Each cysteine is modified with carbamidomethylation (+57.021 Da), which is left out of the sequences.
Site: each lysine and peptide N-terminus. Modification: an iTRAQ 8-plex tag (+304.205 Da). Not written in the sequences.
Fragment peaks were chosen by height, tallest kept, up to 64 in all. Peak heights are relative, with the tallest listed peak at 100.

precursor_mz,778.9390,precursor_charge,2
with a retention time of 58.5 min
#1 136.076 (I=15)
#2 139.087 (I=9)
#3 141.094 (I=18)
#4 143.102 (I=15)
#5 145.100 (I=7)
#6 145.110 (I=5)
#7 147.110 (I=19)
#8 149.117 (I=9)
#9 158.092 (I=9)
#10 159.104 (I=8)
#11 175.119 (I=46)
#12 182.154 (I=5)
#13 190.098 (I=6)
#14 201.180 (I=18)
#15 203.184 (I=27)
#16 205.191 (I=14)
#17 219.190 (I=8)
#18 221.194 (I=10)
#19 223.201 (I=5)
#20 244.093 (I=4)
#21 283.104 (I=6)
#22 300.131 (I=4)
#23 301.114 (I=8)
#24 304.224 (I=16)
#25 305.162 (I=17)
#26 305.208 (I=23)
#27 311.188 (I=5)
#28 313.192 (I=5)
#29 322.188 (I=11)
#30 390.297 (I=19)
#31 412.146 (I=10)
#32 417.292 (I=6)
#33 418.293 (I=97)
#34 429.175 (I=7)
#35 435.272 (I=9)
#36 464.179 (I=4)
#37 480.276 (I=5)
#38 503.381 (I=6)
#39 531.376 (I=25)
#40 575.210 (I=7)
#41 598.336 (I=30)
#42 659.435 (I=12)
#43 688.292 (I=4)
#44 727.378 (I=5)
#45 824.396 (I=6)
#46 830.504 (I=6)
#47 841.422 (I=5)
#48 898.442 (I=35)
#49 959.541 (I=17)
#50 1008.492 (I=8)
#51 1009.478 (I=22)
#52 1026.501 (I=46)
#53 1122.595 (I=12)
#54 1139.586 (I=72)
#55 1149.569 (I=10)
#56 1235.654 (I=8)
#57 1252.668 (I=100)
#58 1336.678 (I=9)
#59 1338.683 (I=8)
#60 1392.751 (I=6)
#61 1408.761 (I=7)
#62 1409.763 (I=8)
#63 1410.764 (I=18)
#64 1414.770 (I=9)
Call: LIQGNEYLFR
ID confidence: high, 99%
Elemental formula: C65[13C]7H113N18[15N]O19; Calculated mass: 1555.8665 Da; Precursor error: -2.0 ppm; Matched intensity: 53%; Measured neutral mass: 1555.863 Da
Annotated peaks: 418.29 b1, 1139.59 y9, 1026.50 y8, 175.12 y1, 898.44 y7, 598.34 y4, 531.38 b2, 1009.48 y8-NH3, 305.16 y2-NH3, 959.54 b6, 136.08 immonium Y, 659.44 b3, 322.19 y2, 158.09 y1-NH3, 435.27 y3, 301.11 internal GNE, 1008.49 y8-H2O, 429.18 internal QGNE, 503.38 a2, 830.50 b5, 283.10 internal GNE-H2O, 824.40 y6-NH3, 727.38 y5, 841.42 y6, 244.09 internal NE, 300.13 internal QGN, 464.18 internal GNEY

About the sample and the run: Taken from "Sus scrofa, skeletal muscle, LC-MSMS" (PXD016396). Organism(s): Sus scrofa domesticus. Recorded for this sample: run type: fraction series; strain: Duroc x Landrace x Large White crossbred; material: longissimus dorsi skeletal muscle; multiplexed diets: control (1.31% lysine), lysine deficiency (0.83% lysine), lysine rescue, pooled reference; fraction: 8. Enzymatic digestion was performed using trypsin. Spectra were recorded on Orbitrap Fusion using HCD fragmentation.